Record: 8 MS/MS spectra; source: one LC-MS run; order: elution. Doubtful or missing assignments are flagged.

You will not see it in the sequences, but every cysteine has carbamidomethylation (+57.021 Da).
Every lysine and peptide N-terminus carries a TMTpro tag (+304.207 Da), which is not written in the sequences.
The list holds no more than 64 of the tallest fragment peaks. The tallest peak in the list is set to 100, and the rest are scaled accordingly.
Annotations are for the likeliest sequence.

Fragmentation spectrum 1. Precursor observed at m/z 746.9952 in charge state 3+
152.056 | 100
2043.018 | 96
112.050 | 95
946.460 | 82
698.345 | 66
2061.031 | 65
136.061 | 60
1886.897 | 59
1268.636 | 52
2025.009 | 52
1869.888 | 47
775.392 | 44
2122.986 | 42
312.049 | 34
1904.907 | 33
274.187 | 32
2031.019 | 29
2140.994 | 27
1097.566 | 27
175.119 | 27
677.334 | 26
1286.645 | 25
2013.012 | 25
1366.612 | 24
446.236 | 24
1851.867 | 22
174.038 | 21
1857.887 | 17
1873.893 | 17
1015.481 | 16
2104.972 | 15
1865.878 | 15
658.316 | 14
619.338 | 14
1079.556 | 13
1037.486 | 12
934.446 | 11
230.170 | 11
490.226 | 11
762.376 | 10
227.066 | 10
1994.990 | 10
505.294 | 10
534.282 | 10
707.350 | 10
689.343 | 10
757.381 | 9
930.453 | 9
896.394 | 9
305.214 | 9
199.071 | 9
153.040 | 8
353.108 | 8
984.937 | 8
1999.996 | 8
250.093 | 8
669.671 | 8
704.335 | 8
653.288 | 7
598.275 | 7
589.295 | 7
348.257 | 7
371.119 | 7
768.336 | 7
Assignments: 175.119 [y1 +R], 446.236 [y4 +PSS], 762.376 [y7 +SQT], 946.460 [y9 +PS], 1366.612 [y12 +PRS(ph)], 505.294 [b2 +AE], 619.338 [b3 +N], 658.316 [y6-NH3], 1015.481 [y10-H3PO4], 1268.636 [y12-H3PO4], 689.343 [b4-NH3], 775.392 [b5-H3PO4], 598.275 [b8-H3PO4++], 348.257 [a1], 305.214 [tag ion]
Proposed peptide: AENSS(ph)PRS(ph)PSSQTPSSR, confident, 98%
Monoisotopic mass: 2237.9640 Da; Bond coverage: 7 of 16; Protein match: Denticleless protein homolog (Dtl, Q3TLR7); Neutral mass: 2237.964 Da; Order not fixed by the main ion series: A1-E2, S4-S5, P6-S8, P9-S10, S11-T13, P14-S16

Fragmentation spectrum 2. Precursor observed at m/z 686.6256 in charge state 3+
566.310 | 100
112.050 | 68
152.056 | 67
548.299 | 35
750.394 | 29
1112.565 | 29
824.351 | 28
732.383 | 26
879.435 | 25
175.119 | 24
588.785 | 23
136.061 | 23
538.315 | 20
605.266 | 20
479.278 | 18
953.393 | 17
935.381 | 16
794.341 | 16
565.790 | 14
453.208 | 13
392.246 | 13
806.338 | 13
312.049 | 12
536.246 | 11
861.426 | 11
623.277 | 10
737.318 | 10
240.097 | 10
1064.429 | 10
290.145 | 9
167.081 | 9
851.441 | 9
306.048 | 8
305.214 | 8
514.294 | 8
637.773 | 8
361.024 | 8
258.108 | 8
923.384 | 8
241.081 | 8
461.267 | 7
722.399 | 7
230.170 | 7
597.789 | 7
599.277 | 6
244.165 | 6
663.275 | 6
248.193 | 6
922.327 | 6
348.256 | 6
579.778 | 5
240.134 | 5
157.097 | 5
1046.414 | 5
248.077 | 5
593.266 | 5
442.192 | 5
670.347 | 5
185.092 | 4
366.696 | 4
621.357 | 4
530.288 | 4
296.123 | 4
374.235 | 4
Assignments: 175.119 [y1 +R], 290.145 [y2 +D], 453.208 [y3 +Y], 922.327 [y7], 392.246 [b1 +S], 479.278 [b2 +S], 566.310 [b3 +S], 750.394 [b5 +PS], 879.435 [b6 +E], 536.246 [y4-H3PO4], 623.277 [y5-H3PO4], 737.318 [y6-H3PO4], 824.351 [y7-H3PO4], 953.393 [y8-H3PO4], 461.267 [b2-H2O], 548.299 [b3-H2O], 732.383 [b5-H2O], 861.426 [b6-H2O], 538.315 [a3], 722.399 [a5], 851.441 [a6], 157.097 [internal SP-CO], 167.081 [internal SP-H2O], 185.092 [internal SP], 240.097 [internal EQ-H2O], 258.108 [internal EQ], 442.192 [internal PSEQ], 305.214 [tag ion]
Proposed peptide: SSSPSEQESNST(ph)YDR, probable, 85%; alternatively SSSPSEQESNS(ph)TYDR, unlikely, 10%
The peaks do not settle the modification site.
Monoisotopic mass: 2056.8547 Da; Bond coverage: 9 of 14; Protein match: Discoidin domain-containing receptor 2 (Ddr2, Q62371); Neutral mass: 2056.855 Da; Order not fixed by the main ion series: P4-S5, Q7-E8, S9-T12

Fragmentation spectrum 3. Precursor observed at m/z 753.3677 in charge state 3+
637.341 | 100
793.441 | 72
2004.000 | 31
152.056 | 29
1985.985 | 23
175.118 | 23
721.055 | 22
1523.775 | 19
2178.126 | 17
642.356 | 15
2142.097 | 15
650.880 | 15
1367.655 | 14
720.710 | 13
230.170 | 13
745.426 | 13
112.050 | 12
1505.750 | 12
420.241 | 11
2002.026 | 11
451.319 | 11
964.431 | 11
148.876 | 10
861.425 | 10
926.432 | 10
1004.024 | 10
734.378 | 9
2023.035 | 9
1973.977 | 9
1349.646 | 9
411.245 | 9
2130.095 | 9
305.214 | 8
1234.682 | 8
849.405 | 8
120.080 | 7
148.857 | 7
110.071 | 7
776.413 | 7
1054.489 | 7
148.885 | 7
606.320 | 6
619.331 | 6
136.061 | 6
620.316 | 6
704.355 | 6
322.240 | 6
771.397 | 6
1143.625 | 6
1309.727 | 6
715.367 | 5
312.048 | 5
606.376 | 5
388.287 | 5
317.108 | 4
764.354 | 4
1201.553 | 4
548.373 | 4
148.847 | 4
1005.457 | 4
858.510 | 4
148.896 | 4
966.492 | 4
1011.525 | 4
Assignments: 175.118 [y1 +R], 411.245 [y3 +HV], 637.341 [y5 +PE], 926.432 [y8 +SSD], 1054.489 [y9 +Q], 1201.553 [y10 +F], 619.331 [y5-H2O], 620.316 [y5-NH3], 745.426 [b4-H3PO4], 858.510 [b5-H3PO4], 1234.682 [b8-H3PO4], 1523.775 [b11-H3PO4], 1985.985 [b15-H3PO4], 720.710 [p-H3PO4+++], 110.071 [immonium H], 120.080 [immonium F], 305.214 [tag ion]
Proposed peptide: RQSS(ph)LTFQSSDPEHVR, possible, 55%; alternatively RQS(ph)SLTFQSSDPEHVR, unlikely, 30%; alternatively RQSSLT(ph)FQSSDPEHVR, unlikely, 15%
The peaks do not settle the modification site.
Protein match: Cordon-bleu protein-like 1 (Cobll1, Q3UMF0); Neutral mass: 2257.081 Da

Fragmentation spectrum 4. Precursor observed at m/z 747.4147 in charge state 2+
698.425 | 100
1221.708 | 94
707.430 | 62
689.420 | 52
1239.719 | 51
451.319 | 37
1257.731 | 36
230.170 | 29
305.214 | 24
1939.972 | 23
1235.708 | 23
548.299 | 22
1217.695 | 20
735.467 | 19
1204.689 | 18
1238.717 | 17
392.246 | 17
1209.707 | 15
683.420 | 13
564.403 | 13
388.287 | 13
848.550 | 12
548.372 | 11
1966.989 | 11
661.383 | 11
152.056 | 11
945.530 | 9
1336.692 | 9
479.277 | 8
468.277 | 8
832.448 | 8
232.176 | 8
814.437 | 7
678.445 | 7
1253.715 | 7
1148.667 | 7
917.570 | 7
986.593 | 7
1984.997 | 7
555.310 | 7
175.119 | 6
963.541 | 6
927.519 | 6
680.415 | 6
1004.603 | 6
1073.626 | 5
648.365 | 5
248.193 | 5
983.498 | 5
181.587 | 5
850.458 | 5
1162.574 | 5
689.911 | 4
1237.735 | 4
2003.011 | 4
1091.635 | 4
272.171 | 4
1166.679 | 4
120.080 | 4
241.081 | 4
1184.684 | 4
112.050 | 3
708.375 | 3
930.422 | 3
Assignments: 451.319 [y1 +K], 564.403 [y2 +L], 678.445 [y3 +N], 735.467 [y4 +G], 848.550 [y5 +L], 392.246 [b1 +S], 479.277 [b2 +S], 930.422 [b6], 917.570 [y6-H3PO4], 1004.603 [y7-H3PO4], 548.299 [b3-H3PO4], 661.383 [b4-H3PO4], 832.448 [b6-H3PO4], 945.530 [b7-H3PO4], 698.425 [p-H3PO4++], 305.214 [tag ion]
Proposed peptide: SSS(ph)LGNLK, confident, 99%
Monoisotopic mass: 1492.8148 Da; Bond coverage: 7 of 7; Protein match: Liprin-beta-1 (Ppfibp1, Q8C8U0); Neutral mass: 1492.815 Da; Order not fixed by the main ion series: none

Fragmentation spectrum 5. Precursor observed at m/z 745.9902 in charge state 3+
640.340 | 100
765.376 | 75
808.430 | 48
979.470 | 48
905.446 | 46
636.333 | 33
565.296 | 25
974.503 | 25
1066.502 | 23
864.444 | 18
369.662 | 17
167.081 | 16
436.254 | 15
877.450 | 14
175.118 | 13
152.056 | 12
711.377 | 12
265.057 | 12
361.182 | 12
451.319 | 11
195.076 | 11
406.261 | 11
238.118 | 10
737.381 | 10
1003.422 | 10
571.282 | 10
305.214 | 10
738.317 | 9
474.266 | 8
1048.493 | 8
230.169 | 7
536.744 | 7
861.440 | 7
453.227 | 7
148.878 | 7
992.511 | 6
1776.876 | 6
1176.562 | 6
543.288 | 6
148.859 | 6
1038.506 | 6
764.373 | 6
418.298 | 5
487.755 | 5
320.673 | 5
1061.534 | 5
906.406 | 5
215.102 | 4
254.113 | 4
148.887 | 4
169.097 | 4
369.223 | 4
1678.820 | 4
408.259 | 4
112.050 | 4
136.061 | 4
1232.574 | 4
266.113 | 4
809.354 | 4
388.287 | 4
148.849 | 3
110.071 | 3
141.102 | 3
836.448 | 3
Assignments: 175.118 [y1 +R], 361.182 [y3 +GE], 474.266 [y4 +L], 738.317 [y6 +PS(ph)], 369.662 [y6++], 809.354 [y7 +A], 906.406 [y8 +P], 436.254 [b1 +M], 565.296 [b2 +E], 636.333 [b3 +A], 765.376 [b4 +E], 864.444 [b5 +V], 979.470 [b6 +D], 1066.502 [b7 +S], 543.288 [y5-H3PO4], 640.340 [y6-H3PO4], 320.673 [y6-H3PO4++], 711.377 [y7-H3PO4], 808.430 [y8-H3PO4], 536.744 [y10-H3PO4++], 1048.493 [b7-H2O], 1232.574 [b9-H3PO4], 408.259 [a1], 737.381 [a4], 836.448 [a5], 1038.506 [a7], 141.102 [internal PA-CO], 169.097 [internal PA], 215.102 [internal VD], 265.057 [internal PS(ph)], 305.214 [tag ion]
Proposed peptide: MEAEVDSPS(ph)PAPS(ph)LGER, probable, 95%
Monoisotopic mass: 2234.9492 Da; Bond coverage: 13 of 16; Protein match: Chromodomain helicase DNA binding protein 3 (Chd3, B1AR17); Neutral mass: 2234.949 Da; Order not fixed by the main ion series: P8-S9, P12-S13, G15-E16

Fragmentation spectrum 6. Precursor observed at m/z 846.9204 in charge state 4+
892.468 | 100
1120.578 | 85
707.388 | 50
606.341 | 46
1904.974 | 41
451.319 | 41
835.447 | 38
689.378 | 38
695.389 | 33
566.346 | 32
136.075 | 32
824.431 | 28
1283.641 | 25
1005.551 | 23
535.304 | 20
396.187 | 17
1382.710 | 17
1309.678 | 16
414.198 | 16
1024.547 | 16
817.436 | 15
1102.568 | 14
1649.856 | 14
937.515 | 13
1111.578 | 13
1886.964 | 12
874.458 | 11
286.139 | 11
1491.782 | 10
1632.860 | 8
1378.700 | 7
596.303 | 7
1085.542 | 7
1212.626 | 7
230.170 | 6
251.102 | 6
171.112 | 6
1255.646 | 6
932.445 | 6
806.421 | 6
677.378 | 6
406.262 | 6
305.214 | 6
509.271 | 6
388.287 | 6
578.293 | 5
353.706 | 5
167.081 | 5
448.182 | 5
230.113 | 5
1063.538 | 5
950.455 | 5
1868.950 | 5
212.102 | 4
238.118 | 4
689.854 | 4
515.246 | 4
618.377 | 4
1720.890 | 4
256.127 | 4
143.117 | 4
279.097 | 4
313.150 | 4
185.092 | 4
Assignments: 451.319 [y1 +K], 566.346 [y2 +D], 695.389 [y3 +E], 824.431 [y4 +E], 937.515 [y5 +L], 1024.547 [y6 +S], 1111.578 [y7 +S], 1212.626 [y8 +T], 1309.678 [y9 +P], 406.262 [b1 +T], 535.304 [b2 +E], 606.341 [b3 +A], 707.388 [b4 +T], 835.447 [b5 +Q], 892.468 [b6 +G], 1005.551 [b7 +L], 1120.578 [b8 +D], 1283.641 [b9 +Y], 1382.710 [b10 +V], 677.378 [y3-H2O], 806.421 [y4-H2O], 1378.700 [y10-H3PO4], 689.854 [y10-H3PO4++], 1491.782 [y11-H3PO4], 1649.856 [y13-H3PO4], 1720.890 [y14-H3PO4], 1904.974 [y16-H3PO4], 689.378 [b4-H2O], 817.436 [b5-H2O], 874.458 [b6-H2O], 1102.568 [b8-H2O], 1255.646 [a9], 143.117 [internal GL-CO], 167.081 [internal PS-H2O], 171.112 [internal GL], 185.092 [internal PS], 212.102 [internal TQ-H2O], 230.113 [internal TQ], 238.118 [internal PSA-H2O], 251.102 [internal DY-CO], 256.127 [internal PSA], 279.097 [internal DY], 286.139 [internal GLD], 313.150 [internal PSAG], 414.198 [internal QGLD], 136.075 [immonium Y], 305.214 [tag ion]
Proposed peptide: TEATQGLDYVPSAGTIS(ph)PTSSLEEDK, confident, 99%
Monoisotopic mass: 3383.6518 Da; Bond coverage: 19 of 25; Protein match: Microtubule-associated protein 1A (Map1a, Q9QYR6); Neutral mass: 3383.652 Da; Order not fixed by the main ion series: P11-S17

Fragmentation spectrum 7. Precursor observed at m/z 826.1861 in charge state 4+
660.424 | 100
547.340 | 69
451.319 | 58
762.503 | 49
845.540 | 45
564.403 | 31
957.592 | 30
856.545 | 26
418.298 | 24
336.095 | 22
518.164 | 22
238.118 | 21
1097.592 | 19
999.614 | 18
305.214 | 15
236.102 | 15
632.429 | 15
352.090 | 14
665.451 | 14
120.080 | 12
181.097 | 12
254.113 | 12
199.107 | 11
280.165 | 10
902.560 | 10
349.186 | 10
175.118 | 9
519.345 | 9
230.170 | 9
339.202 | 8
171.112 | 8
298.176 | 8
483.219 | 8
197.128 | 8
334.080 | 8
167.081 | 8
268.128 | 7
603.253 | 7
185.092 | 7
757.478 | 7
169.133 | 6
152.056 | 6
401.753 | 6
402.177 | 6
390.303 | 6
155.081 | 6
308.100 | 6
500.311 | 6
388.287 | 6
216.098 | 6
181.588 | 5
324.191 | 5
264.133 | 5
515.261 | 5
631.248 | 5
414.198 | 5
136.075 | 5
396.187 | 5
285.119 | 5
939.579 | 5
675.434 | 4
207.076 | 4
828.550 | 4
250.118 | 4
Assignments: 451.319 [y1 +K], 564.403 [y2 +L], 665.451 [y3 +T], 762.503 [y4 +P], 1097.592 [y7 +PGT(ph)], 418.298 [b1 +I], 547.340 [b2 +E], 660.424 [b3 +I], 757.478 [b4 +P], 856.545 [b5 +V], 957.592 [b6 +T], 845.540 [y5-H3PO4], 902.560 [y6-H3PO4], 999.614 [y7-H3PO4], 500.311 [y7-H3PO4++], 939.579 [b6-H2O], 390.303 [a1], 519.345 [a2], 632.429 [a3], 828.550 [a5], 155.081 [internal PG], 167.081 [internal PS-H2O], 169.133 [internal PV-CO], 171.112 [internal TP-CO], 181.097 [internal TP-H2O], 185.092 [internal PS], 197.128 [internal PV], 199.107 [internal TP], 216.098 [internal SQ], 280.165 [internal PVT-H2O], 298.176 [internal PVT], 334.080 [internal PSS(ph)-H2O], 336.095 [internal PGT(ph)], 352.090 [internal PSS(ph)], 414.198 [internal PTSQ], 305.214 [tag ion]
Proposed peptide: IEIPVTPTSQSVPSS(ph)PSIPGT(ph)PTLK, possible, 45%; alternatively IEIPVTPTSQSVPSSPS(ph)IPGT(ph)PTLK, unlikely, 15%; alternatively IEIPVTPTSQS(ph)VPSSPSIPGT(ph)PTLK, unlikely, 10%; alternatively IEIPVTPTS(ph)QSVPSSPSIPGT(ph)PTLK, unlikely, 10%; alternatively something unlisted, unlikely, 20%
The peaks do not settle the modification site.
Neutral mass: 3300.715 Da

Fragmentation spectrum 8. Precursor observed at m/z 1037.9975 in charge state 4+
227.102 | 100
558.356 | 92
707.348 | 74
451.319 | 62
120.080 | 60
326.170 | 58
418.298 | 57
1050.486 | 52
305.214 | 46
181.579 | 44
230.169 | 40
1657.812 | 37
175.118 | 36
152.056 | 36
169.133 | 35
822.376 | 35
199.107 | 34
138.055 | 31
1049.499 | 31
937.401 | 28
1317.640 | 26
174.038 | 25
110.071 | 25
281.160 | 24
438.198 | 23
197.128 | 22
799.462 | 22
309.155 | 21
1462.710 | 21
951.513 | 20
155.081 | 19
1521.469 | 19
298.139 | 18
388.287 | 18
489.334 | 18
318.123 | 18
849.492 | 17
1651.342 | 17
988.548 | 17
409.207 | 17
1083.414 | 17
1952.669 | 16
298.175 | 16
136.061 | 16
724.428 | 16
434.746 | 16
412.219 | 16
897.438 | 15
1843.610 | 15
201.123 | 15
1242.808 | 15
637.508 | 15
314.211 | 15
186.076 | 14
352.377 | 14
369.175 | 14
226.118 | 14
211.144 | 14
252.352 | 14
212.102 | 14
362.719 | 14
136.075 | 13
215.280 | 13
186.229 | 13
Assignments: 175.118 [y1 +R], 707.348 [y6], 822.376 [y7 +D], 937.401 [y8 +D], 1050.486 [y9 +L], 1317.640 [y12 +PGI], 1657.812 [y16], 418.298 [b1 +L], 489.334 [b2 +A], 897.438 [b6], 318.123 [y2-NH3], 558.356 [b3-H3PO4], 799.462 [b6-H3PO4], 212.102 [internal GPG], 298.139 [internal APE], 326.170 [internal PEV], 305.214 [tag ion]
Proposed peptide: LAS(ph)PSGS(ph)TSSGLEVVAPEVTSAPVSGPGILDDSATICR, unlikely, 25%; alternatively LAS(ph)PSGSTSS(ph)GLEVVAPEVTSAPVSGPGILDDSATICR, unlikely, 20%; alternatively LAS(ph)PSGSTS(ph)SGLEVVAPEVTSAPVSGPGILDDSATICR, unlikely, 15%; alternatively LAS(ph)PSGST(ph)SSGLEVVAPEVTSAPVSGPGILDDSATICR, unlikely, 10%; alternatively something unlisted, unlikely, 30%
The peaks do not settle the modification site.
Neutral mass: 4147.961 Da

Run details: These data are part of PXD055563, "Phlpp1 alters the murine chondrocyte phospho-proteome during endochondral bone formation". The sample was sourced from Mus musculus. Recorded for this sample: material: chondrocytes; extract: phosphopeptide enriched (Fe-NTA); fraction: 01. Enzyme used for proteolysis: trypsin. The peptides were measured on Orbitrap Fusion Lumos.